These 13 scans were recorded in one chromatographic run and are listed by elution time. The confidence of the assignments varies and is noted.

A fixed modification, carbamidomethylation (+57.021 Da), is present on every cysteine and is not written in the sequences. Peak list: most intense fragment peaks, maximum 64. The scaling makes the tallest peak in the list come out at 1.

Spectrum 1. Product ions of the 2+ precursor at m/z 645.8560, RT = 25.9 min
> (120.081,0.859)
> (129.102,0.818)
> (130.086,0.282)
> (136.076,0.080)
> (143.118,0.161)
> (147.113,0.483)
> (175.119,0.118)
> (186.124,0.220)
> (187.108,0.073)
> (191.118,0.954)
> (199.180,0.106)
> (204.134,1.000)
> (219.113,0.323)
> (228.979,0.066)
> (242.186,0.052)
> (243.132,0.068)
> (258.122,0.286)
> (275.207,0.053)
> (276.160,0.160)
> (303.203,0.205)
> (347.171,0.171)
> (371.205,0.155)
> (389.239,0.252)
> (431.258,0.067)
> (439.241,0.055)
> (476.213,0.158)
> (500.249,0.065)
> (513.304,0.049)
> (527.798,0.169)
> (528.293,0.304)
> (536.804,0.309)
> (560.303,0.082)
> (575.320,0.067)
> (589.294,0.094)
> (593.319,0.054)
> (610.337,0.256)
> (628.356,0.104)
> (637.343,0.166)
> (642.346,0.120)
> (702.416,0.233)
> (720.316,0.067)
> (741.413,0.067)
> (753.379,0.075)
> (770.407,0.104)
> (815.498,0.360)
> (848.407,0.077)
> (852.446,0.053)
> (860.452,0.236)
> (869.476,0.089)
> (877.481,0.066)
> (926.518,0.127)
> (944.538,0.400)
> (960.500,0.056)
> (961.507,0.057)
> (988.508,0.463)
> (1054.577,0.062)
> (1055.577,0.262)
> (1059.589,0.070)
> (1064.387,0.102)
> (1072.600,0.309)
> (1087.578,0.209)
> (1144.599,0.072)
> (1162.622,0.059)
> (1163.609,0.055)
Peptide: AFQELK[Methyl]EQVGK (confidence 0.90)
PTMs: methylation on K6 | Intensity explained: 76%
Interpreted peaks: 120.081 = F immonium, 129.102 = y1-H2O, 130.086 = y1-NH3, 147.113 = y1, 186.124 = y2-H2O, 187.108 = y2-NH3, 191.118 = a2, 204.134 = y2, 219.113 = b2, 243.132 = internal-EL, 303.203 = y3, 347.171 = b3, 431.258 = y4, 476.213 = b4, 513.304 = internal-QELK[Methyl], 527.798 = y9-H2O++, 528.293 = y9-NH3++, 536.804 = y9++, 560.303 = y5, 589.294 = b5, 610.337 = y10++, 637.343 = precursor-NH3++, 702.416 = y6, 815.498 = y7, 860.452 = b7, 944.538 = y8, 988.508 = b8, 1055.577 = y9-NH3, 1059.589 = a9, 1072.600 = y9, 1087.578 = b9, 1144.599 = b10

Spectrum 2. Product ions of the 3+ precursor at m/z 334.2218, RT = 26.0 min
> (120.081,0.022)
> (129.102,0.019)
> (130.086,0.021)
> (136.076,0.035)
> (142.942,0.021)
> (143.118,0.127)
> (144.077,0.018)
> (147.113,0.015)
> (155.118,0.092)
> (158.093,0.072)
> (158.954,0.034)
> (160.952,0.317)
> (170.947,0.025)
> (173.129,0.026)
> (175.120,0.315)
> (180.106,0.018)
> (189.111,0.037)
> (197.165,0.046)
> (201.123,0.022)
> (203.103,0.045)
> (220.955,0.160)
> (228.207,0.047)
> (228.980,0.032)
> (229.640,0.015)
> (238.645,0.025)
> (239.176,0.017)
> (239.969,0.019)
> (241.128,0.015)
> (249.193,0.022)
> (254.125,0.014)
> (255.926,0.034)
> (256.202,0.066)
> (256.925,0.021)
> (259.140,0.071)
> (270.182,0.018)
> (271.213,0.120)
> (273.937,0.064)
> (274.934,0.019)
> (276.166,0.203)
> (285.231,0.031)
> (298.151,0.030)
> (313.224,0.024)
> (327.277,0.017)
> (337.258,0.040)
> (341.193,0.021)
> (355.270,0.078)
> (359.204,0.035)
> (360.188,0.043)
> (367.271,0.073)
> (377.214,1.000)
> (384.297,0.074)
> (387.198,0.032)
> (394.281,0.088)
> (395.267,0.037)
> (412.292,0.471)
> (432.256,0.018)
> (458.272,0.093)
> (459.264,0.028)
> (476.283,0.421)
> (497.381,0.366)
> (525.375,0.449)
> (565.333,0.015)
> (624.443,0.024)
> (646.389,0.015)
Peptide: K[Methyl]LVGIVTTR (confidence 0.90)
PTMs: methylation on K1 | Intensity explained: 73%
Interpreted peaks: 158.093 = y1-NH3, 173.129 = internal-VT-CO, 175.120 = y1, 180.106 = y3-H2O++, 189.111 = y3++, 201.123 = internal-VT, 203.103 = internal-TT, 228.207 = a2, 229.640 = y4-H2O++, 238.645 = y4++, 239.176 = b2-NH3, 256.202 = b2, 259.140 = y2-NH3, 270.182 = internal-LVG, 276.166 = y2, 327.277 = a3, 337.258 = b3-H2O, 355.270 = b3, 359.204 = y3-H2O, 360.188 = y3-NH3, 377.214 = y3, 384.297 = a4, 394.281 = b4-H2O, 395.267 = b4-NH3, 412.292 = b4, 458.272 = y4-H2O, 476.283 = y4, 497.381 = a5, 525.375 = b5, 624.443 = b6, 646.389 = y6

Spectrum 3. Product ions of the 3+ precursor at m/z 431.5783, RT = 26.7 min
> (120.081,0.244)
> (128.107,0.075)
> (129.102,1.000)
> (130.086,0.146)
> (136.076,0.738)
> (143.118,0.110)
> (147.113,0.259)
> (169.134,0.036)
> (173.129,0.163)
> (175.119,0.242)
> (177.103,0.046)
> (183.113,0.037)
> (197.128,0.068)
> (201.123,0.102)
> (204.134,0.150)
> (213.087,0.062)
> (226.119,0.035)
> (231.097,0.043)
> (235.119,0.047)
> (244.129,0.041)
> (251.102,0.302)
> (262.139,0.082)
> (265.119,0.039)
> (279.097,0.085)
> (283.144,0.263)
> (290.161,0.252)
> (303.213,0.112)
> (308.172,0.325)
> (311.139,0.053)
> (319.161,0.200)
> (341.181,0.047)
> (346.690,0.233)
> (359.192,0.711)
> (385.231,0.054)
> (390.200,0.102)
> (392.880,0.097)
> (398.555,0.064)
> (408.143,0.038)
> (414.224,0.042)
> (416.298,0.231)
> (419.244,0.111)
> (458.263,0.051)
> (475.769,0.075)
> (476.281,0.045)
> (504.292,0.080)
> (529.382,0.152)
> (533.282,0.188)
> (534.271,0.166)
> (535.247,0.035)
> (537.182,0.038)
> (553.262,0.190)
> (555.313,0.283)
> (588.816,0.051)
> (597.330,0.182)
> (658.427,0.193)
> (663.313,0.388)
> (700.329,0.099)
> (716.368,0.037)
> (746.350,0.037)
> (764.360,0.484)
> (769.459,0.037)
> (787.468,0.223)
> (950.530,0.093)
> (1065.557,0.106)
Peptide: no confident match

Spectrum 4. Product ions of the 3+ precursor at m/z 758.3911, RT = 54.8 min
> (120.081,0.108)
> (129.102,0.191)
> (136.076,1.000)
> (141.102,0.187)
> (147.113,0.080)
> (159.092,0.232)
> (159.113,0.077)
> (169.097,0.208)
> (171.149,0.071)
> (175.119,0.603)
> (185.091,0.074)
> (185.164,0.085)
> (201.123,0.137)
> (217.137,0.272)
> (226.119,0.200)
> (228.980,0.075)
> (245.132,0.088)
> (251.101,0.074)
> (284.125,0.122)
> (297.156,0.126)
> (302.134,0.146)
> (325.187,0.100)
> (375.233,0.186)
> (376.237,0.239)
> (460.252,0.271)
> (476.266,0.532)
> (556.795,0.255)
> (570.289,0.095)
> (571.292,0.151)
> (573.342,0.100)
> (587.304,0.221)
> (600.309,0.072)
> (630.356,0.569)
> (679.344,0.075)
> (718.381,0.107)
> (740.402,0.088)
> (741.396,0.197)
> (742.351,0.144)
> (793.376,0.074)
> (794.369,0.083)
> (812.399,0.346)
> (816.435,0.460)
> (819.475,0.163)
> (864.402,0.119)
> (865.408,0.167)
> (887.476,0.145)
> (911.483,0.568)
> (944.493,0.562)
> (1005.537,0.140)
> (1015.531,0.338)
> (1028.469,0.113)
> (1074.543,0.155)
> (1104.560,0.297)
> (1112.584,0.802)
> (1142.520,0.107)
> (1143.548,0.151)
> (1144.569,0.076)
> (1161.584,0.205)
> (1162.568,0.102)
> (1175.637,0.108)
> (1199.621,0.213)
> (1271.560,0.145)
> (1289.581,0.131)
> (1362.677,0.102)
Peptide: none found

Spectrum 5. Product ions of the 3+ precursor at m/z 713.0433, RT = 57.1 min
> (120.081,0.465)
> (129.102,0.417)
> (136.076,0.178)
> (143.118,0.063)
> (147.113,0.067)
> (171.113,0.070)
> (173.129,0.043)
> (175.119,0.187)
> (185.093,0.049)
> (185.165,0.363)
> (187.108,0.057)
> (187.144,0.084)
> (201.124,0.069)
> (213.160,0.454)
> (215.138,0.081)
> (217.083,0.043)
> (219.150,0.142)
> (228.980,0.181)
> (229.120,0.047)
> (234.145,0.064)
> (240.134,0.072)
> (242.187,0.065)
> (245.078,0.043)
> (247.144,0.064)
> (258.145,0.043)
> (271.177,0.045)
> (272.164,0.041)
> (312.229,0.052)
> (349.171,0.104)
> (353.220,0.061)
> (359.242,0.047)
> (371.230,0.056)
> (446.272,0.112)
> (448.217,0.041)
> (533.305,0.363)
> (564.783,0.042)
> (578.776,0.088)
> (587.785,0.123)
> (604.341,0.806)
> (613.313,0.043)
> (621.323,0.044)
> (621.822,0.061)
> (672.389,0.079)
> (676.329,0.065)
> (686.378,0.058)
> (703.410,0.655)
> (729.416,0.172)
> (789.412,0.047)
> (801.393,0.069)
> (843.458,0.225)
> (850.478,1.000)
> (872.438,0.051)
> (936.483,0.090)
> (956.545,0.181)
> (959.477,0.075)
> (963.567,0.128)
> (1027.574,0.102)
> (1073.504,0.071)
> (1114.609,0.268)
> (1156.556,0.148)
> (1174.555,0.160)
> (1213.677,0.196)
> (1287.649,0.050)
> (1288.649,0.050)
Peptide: VK[Methyl]SD[Methyl]VEDASNTLFVASSAIR (confidence 0.45); alternatively VK[Methyl]SDVE[Methyl]DASNTLFVASSAIR (confidence 0.30); alternatively VK[Methyl]SDVED[Methyl]ASNTLFVASSAIR (confidence 0.10)
Positional isomers that this scan does not fully resolve.
Interpreted peaks for the first candidate: 120.081 = F immonium, 143.118 = internal-VA-CO, 171.113 = internal-VA, 175.119 = y1, 187.144 = internal-TL-CO, 201.124 = internal-D[Methyl]V-CO, 215.138 = internal-TL, 217.083 = internal-SD[Methyl], 219.150 = internal-FV-CO, 229.120 = internal-D[Methyl]V, 240.134 = internal-VAS-H2O, 242.187 = b2, 245.078 = internal-ED, 247.144 = internal-FV, 258.145 = internal-VAS, 271.177 = y2-NH3, 359.242 = y3, 446.272 = y4, 533.305 = y5, 578.776 = b11-H2O++, 587.785 = b11++, 604.341 = y6, 686.378 = b6, 703.410 = y7, 801.393 = b7, 850.478 = y8, 872.438 = b8, 959.477 = b9, 963.567 = y9, 1073.504 = b10, 1156.556 = b11-H2O, 1174.555 = b11, 1287.649 = b12, 1288.649 = b12 isotope

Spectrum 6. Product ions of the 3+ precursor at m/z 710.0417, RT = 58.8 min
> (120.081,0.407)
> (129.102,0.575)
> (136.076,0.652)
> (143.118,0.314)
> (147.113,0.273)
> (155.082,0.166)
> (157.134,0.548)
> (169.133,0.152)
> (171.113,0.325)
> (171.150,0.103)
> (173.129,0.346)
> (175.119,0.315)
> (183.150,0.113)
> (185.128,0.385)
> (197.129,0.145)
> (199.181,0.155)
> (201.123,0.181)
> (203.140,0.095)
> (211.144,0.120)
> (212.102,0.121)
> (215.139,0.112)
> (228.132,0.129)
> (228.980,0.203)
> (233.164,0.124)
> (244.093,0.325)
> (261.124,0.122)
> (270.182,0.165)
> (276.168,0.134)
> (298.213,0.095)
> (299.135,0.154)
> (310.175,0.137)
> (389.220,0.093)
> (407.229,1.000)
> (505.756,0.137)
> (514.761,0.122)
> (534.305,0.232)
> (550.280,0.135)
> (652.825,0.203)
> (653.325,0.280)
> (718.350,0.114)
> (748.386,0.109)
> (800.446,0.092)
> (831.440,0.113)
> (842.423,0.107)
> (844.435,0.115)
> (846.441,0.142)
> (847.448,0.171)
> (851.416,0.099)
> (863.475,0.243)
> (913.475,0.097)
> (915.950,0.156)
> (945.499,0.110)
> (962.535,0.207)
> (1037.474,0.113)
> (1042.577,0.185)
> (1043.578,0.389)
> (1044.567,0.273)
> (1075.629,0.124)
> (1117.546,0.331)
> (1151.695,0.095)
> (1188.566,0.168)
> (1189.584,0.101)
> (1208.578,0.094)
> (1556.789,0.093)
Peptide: AILFDYDNTLVNSKP[Oxidation]VFR (confidence 0.40)
Interpreted peaks: 120.081 = F immonium, 136.076 = Y immonium, 157.134 = a2, 175.119 = y1, 185.128 = b2, 298.213 = b3, 534.305 = y4, 842.423 = y14++, 846.441 = y7-NH3, 863.475 = y7, 915.950 = y15++, 962.535 = y8, 1075.629 = y9

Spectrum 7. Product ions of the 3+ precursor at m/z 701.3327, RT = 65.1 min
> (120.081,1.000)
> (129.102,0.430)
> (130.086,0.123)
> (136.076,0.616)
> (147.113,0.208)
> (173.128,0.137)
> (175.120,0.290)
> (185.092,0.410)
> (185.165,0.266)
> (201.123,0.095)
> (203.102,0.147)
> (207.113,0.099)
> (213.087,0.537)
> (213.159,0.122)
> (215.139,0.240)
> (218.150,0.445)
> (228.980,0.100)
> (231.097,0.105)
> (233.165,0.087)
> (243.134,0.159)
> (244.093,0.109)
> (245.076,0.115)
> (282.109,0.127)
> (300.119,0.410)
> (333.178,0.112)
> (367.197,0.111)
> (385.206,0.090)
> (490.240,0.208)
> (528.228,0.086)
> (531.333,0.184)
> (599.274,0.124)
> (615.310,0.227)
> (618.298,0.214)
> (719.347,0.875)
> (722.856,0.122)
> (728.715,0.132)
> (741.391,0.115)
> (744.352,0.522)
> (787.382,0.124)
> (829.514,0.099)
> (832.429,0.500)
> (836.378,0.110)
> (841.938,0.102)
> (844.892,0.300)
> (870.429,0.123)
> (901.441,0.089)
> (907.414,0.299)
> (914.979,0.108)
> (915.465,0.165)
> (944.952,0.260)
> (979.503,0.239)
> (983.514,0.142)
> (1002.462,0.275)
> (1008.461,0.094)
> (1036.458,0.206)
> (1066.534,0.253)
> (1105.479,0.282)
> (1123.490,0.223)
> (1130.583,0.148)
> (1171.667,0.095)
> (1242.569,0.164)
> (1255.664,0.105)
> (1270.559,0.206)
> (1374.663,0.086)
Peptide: no confident match

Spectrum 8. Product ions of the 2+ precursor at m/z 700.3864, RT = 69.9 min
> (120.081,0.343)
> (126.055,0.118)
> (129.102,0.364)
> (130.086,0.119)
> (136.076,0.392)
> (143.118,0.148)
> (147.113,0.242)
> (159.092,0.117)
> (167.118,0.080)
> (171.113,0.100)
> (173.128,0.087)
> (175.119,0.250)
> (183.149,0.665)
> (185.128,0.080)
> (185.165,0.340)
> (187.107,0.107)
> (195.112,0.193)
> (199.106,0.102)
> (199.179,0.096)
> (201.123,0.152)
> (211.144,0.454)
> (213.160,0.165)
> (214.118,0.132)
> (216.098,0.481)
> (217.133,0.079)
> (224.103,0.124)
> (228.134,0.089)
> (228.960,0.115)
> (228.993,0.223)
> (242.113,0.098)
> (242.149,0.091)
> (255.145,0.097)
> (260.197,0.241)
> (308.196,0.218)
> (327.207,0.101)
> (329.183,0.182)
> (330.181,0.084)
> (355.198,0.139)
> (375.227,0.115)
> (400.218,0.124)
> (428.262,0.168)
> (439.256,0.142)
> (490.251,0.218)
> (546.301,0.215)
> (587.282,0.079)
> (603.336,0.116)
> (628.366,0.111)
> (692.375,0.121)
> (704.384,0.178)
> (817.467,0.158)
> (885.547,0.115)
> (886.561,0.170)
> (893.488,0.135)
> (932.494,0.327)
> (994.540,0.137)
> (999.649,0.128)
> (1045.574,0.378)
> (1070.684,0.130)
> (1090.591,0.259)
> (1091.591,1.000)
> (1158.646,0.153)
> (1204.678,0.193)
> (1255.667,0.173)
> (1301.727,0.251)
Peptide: GSPLLDLTLN[Deamidated]DIK (confidence 0.99)
PTMs: deamidation on N10 | Intensity explained: 26%
Interpreted peaks: 129.102 = y1-H2O, 130.086 = y1-NH3, 147.113 = y1, 214.118 = a3, 224.103 = b3-H2O, 242.113 = b3, 260.197 = y2, 355.198 = b4, 375.227 = y3, 439.256 = internal-PLLD, 490.251 = y4, 603.336 = y5, 628.366 = y11++, 704.384 = y6, 817.467 = y7, 932.494 = y8, 1045.574 = y9

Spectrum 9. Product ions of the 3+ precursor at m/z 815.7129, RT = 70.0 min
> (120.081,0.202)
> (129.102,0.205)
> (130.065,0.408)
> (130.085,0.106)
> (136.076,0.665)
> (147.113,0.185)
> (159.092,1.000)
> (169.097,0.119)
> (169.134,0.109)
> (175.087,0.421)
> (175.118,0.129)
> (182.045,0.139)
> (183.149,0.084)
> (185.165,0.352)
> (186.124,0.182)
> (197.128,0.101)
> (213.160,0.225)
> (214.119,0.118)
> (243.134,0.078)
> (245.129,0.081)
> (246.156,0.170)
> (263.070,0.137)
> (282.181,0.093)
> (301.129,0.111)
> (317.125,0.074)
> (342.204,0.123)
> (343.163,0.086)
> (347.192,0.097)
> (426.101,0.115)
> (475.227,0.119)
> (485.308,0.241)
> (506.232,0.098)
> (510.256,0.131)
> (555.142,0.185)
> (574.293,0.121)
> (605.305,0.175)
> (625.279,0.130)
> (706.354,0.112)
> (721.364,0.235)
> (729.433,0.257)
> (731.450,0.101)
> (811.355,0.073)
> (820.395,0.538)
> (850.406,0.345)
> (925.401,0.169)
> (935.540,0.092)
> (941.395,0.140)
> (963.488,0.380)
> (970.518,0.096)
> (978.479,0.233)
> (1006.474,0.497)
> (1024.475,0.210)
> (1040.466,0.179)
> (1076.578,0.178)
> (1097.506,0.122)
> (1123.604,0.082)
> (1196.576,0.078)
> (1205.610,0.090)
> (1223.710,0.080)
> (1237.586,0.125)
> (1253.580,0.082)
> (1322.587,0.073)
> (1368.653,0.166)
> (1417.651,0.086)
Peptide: RADYVTNWW[Oxidation]NVVNWDYAEK (confidence 0.75)
Interpreted peaks: 129.102 = y1-H2O, 130.085 = y1-NH3, 136.076 = Y immonium, 147.113 = y1, 159.092 = W immonium, 347.192 = y3, 506.232 = b4, 510.256 = y4, 605.305 = b5, 625.279 = y5, 706.354 = b6, 811.355 = y6, 820.395 = b7, 925.401 = y7, 978.479 = a8, 1006.474 = b8, 1024.475 = y8, 1237.586 = y10, 1322.587 = b10

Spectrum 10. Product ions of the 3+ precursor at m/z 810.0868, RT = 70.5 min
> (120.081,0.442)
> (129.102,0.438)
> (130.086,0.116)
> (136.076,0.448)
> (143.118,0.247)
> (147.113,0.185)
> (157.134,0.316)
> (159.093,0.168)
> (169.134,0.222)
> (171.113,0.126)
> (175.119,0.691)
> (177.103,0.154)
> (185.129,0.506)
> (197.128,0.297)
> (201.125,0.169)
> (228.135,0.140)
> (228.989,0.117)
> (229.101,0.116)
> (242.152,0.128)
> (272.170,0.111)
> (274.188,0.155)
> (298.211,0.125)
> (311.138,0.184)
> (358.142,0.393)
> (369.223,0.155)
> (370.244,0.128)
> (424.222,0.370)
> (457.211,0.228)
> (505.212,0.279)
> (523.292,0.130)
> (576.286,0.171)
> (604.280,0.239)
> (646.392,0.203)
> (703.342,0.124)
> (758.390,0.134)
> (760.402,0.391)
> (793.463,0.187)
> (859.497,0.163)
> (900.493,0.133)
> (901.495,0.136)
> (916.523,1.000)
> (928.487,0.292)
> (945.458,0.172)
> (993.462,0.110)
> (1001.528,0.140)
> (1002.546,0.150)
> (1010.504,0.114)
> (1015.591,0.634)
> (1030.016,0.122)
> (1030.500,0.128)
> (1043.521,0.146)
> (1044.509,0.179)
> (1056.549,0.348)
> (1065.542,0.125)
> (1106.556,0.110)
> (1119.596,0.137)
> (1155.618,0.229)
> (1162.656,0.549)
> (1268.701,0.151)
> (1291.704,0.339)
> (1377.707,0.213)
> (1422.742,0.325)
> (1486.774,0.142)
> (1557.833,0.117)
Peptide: IAIAGLGNCASMLVQGIEYYRK via the M+1 peak (confidence 0.70); alternatively IAIAGLGN[Deamidated]CASMLVQGIEYYRK (confidence 0.30)
The 1 Da shift has two readings: isotope or deamidation.
Interpreted peaks for the first candidate: 129.102 = y1-H2O, 130.086 = y1-NH3, 136.076 = Y immonium, 147.113 = y1, 157.134 = a2, 185.129 = b2, 228.135 = internal-GLG, 242.152 = internal-IAG, 298.211 = b3, 758.390 = y5, 928.487 = y7, 1010.504 = b11-H2O, 1030.016 = y18++, 1056.549 = y8, 1065.542 = y19++, 1155.618 = y9, 1268.701 = y10, 1486.774 = y12

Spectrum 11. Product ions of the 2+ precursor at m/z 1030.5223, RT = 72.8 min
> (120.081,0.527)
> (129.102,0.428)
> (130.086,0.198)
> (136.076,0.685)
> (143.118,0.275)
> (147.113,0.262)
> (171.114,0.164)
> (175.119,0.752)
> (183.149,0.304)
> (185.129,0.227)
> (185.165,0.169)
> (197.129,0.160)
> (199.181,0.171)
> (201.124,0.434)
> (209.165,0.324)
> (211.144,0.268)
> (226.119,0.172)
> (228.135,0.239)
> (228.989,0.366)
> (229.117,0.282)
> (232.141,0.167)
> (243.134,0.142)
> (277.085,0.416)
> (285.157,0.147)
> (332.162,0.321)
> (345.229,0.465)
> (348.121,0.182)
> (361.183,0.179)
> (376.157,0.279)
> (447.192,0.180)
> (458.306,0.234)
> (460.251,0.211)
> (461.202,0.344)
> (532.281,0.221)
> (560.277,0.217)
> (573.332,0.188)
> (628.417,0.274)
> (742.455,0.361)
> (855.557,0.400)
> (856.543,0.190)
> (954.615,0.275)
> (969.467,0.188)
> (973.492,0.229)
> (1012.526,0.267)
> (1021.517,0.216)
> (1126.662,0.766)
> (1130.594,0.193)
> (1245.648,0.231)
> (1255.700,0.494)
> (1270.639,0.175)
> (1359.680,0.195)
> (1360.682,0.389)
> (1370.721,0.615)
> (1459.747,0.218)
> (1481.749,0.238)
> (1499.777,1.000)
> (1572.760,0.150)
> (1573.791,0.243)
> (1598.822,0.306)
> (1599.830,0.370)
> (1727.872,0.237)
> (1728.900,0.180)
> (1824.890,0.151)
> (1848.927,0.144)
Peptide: LAM[Oxidation]EVEDEGDVLNGIIGIR via the M+1 peak (confidence 0.99)
PTMs: oxidation on M3 | Intensity explained: 57%
Interpreted peaks: 143.118 = internal-GI-CO, 171.114 = internal-GI, 175.119 = y1, 185.129 = b2, 201.124 = internal-EV-CO, 228.135 = internal-LN, 229.117 = internal-EV, 277.085 = internal-M[Oxidation]E, 285.157 = internal-LNG, 332.162 = b3, 345.229 = y3, 348.121 = internal-AM[Oxidation]E, 447.192 = internal-AM[Oxidation]EV, 458.306 = y4, 461.202 = b4, 532.281 = a5, 560.277 = b5, 628.417 = y6, 742.455 = y7, 855.557 = y8, 954.615 = y9, 973.492 = y18++, 1021.517 = precursor-NH3++, 1126.662 = y11, 1255.700 = y12, 1370.721 = y13, 1481.749 = y14-H2O, 1499.777 = y14, 1598.822 = y15, 1599.830 = y15 isotope, 1727.872 = y16

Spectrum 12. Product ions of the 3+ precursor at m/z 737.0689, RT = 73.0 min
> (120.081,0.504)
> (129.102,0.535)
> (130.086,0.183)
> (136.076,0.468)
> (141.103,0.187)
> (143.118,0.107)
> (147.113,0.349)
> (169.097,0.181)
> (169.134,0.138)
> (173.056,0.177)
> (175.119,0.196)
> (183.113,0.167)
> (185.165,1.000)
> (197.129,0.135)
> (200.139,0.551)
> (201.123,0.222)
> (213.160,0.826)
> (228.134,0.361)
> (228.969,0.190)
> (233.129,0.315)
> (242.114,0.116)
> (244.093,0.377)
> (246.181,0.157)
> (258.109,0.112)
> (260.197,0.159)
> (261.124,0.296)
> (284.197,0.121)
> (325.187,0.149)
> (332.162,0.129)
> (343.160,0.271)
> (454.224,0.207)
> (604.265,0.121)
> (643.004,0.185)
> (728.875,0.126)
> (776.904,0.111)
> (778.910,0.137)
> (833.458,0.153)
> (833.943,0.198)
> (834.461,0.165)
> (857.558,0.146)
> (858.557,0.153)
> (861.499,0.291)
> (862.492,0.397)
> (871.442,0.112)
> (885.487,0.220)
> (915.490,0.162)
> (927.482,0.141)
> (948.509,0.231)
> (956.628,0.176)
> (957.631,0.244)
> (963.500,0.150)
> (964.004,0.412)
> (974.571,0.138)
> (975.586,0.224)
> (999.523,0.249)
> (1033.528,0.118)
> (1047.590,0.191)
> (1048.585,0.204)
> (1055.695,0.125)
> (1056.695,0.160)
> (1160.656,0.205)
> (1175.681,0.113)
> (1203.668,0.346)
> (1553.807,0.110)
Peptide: IVAPYLN[Deamidated]DFKVDQINFALK (confidence 0.95)
PTMs: deamidation on N7 | Intensity explained: 39%
Interpreted peaks: 120.081 = F immonium, 129.102 = y1-H2O, 130.086 = y1-NH3, 136.076 = Y immonium, 147.113 = y1, 185.165 = a2, 213.160 = b2, 260.197 = y2, 284.197 = b3, 332.162 = internal-APY, 343.160 = internal-VDQ, 604.265 = internal-PYLN[Deamidated]D, 776.904 = y13++, 833.458 = y14++, 948.509 = y8, 963.500 = y16++, 1047.590 = y9, 1048.585 = y9 isotope, 1175.681 = y10

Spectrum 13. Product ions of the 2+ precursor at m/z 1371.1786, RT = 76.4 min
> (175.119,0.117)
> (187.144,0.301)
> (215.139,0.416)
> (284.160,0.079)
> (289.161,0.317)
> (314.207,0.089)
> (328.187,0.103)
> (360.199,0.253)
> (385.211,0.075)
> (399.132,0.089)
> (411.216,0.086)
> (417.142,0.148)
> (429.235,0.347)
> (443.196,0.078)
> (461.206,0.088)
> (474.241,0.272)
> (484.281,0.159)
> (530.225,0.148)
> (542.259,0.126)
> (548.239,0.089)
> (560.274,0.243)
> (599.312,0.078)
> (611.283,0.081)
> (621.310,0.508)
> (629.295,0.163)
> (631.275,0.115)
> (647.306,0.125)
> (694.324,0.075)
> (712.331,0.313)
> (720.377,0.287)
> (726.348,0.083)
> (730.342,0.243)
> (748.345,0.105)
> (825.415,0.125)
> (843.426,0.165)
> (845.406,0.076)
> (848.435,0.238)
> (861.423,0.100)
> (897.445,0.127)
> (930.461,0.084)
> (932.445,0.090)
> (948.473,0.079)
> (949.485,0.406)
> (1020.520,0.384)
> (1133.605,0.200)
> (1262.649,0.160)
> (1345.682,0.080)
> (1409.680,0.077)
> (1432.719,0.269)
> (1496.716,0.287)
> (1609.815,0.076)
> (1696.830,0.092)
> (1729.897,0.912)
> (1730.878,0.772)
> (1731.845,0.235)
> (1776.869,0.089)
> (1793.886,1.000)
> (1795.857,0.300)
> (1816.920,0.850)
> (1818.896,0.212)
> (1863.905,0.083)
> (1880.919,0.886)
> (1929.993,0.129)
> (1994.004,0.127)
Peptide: not identified

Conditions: The sample: organism: Metallosphaera javensis and Candidatus Micrarchaeota ARM-1; material: whole cells; treatment: co-culture with symbiont ARM-1. The peptides come from proteins digested with trypsin. How were the spectra acquired? On Orbitrap Exploris 480, using HCD.